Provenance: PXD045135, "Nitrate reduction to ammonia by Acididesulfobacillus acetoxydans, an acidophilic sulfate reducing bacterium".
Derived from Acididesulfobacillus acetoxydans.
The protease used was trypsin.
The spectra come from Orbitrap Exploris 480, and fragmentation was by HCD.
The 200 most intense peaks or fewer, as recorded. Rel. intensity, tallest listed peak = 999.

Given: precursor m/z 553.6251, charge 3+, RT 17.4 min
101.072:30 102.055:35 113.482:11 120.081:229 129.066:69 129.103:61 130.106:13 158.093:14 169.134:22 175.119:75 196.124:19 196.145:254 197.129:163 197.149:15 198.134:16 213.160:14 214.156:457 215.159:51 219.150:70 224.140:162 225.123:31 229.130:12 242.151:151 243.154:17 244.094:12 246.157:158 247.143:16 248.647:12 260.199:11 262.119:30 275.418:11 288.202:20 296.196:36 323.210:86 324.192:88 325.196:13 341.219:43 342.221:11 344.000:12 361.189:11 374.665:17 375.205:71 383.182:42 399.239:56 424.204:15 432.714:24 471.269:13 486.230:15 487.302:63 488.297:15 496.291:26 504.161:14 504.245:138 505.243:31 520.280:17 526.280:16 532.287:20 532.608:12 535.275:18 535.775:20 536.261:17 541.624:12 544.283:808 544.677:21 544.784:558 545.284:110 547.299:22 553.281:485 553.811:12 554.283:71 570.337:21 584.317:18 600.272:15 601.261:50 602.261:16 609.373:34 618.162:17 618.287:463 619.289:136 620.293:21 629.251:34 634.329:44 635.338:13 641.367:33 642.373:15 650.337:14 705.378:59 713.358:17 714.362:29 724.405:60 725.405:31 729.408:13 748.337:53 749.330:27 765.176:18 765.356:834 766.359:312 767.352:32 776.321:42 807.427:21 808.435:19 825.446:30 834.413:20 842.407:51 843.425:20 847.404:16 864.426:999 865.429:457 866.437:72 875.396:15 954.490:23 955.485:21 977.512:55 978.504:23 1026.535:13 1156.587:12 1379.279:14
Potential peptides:
1. RIEPLDTEAM(ox)AQIR (90%)
Modifications: oxidation on M10; Chemical formula: C69H119N21O24S; Intensity explained: 8%; Order taken from the database: R1-E3, A11-Q12
Peak labels: 175.119 = y1+ | 288.202 = y2+ | 487.302 = y4+ | 634.329 = y5+ | 705.378 = y6+ | 834.413 = y7+ | 399.239 = b3+ | 496.291 = b4+ | 248.647 = b4++ | 609.373 = b5+ | 724.405 = b6+ | 825.446 = b7+ | 954.490 = b8+ | 158.093 = y1-NH3+ | 570.337 = y5-CH4SO+ | 807.427 = b7-H2O+ | 532.287 = prec-CH4SO+++ | 101.072 = Imm-Q | 102.055 = Imm-E | 635.338 = y5+ 13C | 725.405 = b6+ 13C | 808.435 = b7-H2O+ 13C | 955.485 = b8+ 13C
Probable second peptide in the scan: QIVFNEEAR (2+), giving 242.151 = b2+ | 246.157 = y2+ | 341.219 = b3+ | 504.245 = y4+ | 618.287 = y5+ | 765.356 = y6+ | 864.426 = y7+ | 977.512 = y8+